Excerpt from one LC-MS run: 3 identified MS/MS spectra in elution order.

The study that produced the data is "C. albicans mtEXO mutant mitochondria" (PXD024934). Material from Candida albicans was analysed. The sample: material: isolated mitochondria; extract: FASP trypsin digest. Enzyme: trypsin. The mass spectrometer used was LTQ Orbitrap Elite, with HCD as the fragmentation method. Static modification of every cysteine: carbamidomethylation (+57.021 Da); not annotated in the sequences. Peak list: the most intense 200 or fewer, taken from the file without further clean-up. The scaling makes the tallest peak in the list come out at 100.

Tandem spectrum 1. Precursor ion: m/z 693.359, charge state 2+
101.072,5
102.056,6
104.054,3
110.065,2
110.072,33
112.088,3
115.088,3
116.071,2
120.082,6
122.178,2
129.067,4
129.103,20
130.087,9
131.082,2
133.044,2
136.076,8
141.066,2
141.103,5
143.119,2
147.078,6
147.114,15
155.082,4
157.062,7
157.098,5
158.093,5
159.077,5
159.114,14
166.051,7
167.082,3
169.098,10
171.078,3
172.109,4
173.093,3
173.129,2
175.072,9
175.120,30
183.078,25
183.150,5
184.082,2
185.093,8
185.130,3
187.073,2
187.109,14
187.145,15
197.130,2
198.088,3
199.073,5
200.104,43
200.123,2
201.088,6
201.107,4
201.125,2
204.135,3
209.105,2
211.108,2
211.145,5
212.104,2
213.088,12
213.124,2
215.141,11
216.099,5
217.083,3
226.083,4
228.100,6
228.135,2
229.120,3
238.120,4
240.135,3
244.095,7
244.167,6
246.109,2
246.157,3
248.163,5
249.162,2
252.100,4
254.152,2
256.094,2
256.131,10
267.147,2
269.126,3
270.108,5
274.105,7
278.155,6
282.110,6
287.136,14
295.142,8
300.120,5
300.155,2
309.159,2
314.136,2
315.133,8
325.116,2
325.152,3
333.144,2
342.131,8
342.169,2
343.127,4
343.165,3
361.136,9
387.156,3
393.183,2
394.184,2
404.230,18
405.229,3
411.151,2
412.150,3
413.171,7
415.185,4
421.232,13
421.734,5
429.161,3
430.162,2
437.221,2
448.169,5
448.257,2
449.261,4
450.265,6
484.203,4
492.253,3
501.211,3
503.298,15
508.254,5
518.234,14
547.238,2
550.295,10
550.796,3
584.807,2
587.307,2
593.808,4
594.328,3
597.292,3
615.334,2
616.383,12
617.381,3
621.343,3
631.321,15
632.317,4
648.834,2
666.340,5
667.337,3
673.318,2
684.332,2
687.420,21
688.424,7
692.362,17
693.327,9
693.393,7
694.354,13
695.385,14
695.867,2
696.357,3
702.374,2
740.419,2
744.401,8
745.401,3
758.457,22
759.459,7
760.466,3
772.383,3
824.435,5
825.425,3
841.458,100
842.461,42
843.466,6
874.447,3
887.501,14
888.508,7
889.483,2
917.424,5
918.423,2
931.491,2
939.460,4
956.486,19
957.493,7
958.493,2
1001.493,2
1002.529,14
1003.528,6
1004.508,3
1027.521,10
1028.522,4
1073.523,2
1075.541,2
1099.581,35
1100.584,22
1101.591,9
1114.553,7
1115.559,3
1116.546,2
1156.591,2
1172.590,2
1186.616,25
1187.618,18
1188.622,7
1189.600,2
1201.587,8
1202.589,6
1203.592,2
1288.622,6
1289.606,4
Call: AQSPDEAALVGTAR, 0.99
Mods: none
Intensity explained: 34%
Source protein: Phospholipid-transporting ATPase (DNF2, A0A1D8PMY6)
Position in protein: 891-904
Precursor neutral mass: 1384.703 Da
Fragment annotation:
mz,ion
175.120,y_1
246.157,y_2
404.230,y_4
503.298,y_5
616.383,y_6
687.420,y_7
758.457,y_8
887.501,y_9
1002.529,y_10
1099.581,y_11
550.295,y_11++
1186.616,y_12
593.808,y_12++
200.104,b_2
287.136,b_3
158.093,y_1-NH3
584.807,y_12-H2O++
648.834,y_13-H2O++
183.078,b_2-NH3
269.126,b_3-H2O
270.108,b_3-NH3
172.109,a_2
282.110,internal SPD-H2O
300.120,internal SPD
342.131,internal PDE
387.156,internal DEAA
413.171,internal PDEA
429.161,internal SPDE
597.292,internal PDEAAL
101.072,Q immonium
102.056,E immonium
112.088,R-NH3 immonium
184.082,b_2-NH3 isotope
201.107,b_2 isotope
550.796,y_11++ isotope
617.381,y_6 isotope
688.424,y_7 isotope
759.459,y_8 isotope
760.466,y_8 2nd isotope
888.508,y_9 isotope
1003.528,y_10 isotope
1100.584,y_11 isotope
1101.591,y_11 2nd isotope
1187.618,y_12 isotope
1188.622,y_12 2nd isotope
Probable co-eluting peptide: VSSSADPLLNNDR/2 at m/z 694.35, with b_2 187.109, y_4 518.234, b_6 547.238, y_5 631.321, y_6 744.401, y_7 841.458, y_8 956.486, y_9 1027.521, y_10 1114.553, y_11 1201.587, y_12 1288.622

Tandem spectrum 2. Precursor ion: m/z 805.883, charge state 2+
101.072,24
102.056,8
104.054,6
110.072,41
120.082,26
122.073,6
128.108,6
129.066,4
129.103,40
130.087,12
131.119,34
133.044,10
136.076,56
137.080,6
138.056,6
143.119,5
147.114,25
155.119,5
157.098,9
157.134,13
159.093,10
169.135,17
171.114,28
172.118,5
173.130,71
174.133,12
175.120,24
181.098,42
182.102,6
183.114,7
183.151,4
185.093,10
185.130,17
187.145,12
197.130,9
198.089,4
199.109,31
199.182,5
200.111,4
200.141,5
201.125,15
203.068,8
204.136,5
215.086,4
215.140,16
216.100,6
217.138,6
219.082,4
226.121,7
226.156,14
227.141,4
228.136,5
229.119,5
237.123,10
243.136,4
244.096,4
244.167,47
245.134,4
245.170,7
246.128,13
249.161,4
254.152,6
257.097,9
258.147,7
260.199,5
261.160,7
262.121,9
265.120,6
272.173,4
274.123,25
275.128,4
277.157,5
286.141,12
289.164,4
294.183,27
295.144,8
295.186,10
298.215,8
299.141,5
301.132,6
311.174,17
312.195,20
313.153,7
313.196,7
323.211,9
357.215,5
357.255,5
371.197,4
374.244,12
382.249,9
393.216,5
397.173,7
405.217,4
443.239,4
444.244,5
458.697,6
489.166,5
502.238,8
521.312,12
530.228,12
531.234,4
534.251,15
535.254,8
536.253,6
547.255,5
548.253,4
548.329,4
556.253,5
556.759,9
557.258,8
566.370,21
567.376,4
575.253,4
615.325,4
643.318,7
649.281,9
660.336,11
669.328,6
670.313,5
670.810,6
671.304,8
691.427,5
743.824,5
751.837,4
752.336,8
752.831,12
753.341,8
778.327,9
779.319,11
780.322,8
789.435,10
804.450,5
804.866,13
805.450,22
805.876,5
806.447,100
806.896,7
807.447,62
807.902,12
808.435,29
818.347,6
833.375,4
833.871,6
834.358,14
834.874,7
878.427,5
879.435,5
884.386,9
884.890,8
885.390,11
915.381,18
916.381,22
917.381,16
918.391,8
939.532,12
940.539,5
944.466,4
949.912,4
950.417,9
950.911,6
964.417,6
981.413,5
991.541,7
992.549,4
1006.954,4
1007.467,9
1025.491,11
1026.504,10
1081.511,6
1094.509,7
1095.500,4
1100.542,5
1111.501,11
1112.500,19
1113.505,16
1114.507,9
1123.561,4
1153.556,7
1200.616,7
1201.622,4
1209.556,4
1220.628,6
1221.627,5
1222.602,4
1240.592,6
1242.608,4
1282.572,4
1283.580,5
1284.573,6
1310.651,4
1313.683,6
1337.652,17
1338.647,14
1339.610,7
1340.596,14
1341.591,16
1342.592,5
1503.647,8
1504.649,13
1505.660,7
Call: ICPSQFDENYLPK, 0.99
Mods: only the fixed ones
Intensity explained: 18%
Source protein: Uncharacterized protein (CAALFM_C600900CA, Q59WW1)
Position in protein: 123-135
Precursor neutral mass: 1609.751 Da
Fragment annotation:
mz,ion
147.114,y_1
244.167,y_2
357.255,y_3
878.427,y_7
1025.491,y_8
1153.556,y_9
1240.592,y_10
1337.652,y_11
669.328,y_11++
274.123,b_2
129.103,y_1-H2O
130.087,y_1-NH3
226.156,y_2-H2O
227.141,y_2-NH3
246.128,a_2
101.072,Q immonium
102.056,E immonium
120.082,F immonium
133.044,C(cam) immonium
136.076,Y immonium
137.080,Y immonium isotope
245.170,y_2 isotope
275.128,b_2 isotope
879.435,y_7 isotope
1338.647,y_11 isotope

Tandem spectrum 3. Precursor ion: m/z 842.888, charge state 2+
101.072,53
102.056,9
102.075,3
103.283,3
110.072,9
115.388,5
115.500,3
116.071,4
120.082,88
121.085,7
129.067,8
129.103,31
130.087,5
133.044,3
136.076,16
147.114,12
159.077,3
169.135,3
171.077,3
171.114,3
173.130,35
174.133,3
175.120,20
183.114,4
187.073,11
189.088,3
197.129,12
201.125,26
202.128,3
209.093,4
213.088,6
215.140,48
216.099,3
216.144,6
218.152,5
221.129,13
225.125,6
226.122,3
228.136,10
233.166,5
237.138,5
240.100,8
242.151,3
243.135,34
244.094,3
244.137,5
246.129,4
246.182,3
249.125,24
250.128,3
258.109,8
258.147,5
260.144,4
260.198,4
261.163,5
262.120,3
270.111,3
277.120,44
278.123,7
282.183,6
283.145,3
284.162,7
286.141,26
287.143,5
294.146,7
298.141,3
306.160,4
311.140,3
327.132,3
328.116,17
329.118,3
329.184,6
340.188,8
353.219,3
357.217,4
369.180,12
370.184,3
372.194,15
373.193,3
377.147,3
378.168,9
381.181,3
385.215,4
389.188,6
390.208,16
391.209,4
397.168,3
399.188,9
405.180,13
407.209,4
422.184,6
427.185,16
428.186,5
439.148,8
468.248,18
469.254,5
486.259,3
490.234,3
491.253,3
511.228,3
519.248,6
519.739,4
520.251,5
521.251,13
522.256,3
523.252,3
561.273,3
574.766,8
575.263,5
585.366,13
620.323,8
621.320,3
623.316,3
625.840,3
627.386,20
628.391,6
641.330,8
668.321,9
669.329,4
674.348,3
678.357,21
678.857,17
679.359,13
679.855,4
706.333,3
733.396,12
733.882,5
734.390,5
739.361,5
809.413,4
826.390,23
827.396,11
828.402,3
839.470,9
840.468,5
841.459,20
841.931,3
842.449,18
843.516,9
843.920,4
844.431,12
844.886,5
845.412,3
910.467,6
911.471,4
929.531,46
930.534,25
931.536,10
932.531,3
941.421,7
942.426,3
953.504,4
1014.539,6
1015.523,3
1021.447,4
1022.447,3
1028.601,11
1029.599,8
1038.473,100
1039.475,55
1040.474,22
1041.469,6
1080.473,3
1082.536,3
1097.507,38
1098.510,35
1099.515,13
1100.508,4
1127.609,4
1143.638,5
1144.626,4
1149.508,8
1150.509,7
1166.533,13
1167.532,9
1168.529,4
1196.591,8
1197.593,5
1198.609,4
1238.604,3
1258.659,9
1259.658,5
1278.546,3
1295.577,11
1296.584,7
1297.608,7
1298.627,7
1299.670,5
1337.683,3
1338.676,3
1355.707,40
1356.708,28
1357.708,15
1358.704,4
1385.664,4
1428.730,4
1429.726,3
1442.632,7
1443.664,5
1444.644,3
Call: EIFEQPDSAFNTMR, 0.99
Mods: none
Intensity explained: 36%
Source protein: Glutamine--fructose-6-phosphate aminotransferase [isomerizing] (GFA1, P53704)
Position in protein: 358-371
Precursor neutral mass: 1683.761 Da
Fragment annotation:
mz,ion
175.120,y_1
306.160,y_2
407.209,y_3
521.251,y_4
668.321,y_5
739.361,y_6
826.390,y_7
941.421,y_8
1038.473,y_9
519.739,y_9++
1166.533,y_10
1295.577,y_11
1442.632,y_12
243.135,b_2
390.208,b_3
519.248,b_4
1021.447,y_9-NH3
511.228,y_9-NH3++
1149.508,y_10-NH3
574.766,y_10-H2O++
225.125,b_2-H2O
372.194,b_3-H2O
102.056,a_1
215.140,a_2
491.253,a_4
405.180,internal FEQ
101.072,Q immonium
120.082,F immonium
102.075,Q immonium isotope
121.085,F immonium isotope
216.144,a_2 isotope
244.137,b_2 isotope
391.209,b_3 isotope
520.251,b_4 isotope
522.256,y_4 isotope
575.263,y_10-H2O++ isotope
669.329,y_5 isotope
827.396,y_7 isotope
828.402,y_7 2nd isotope
942.426,y_8 isotope
1022.447,y_9-NH3 isotope
1039.475,y_9 isotope
1040.474,y_9 2nd isotope
1041.469,y_9 3rd isotope
1150.509,y_10-NH3 isotope
1167.532,y_10 isotope
1168.529,y_10 2nd isotope
1296.584,y_11 isotope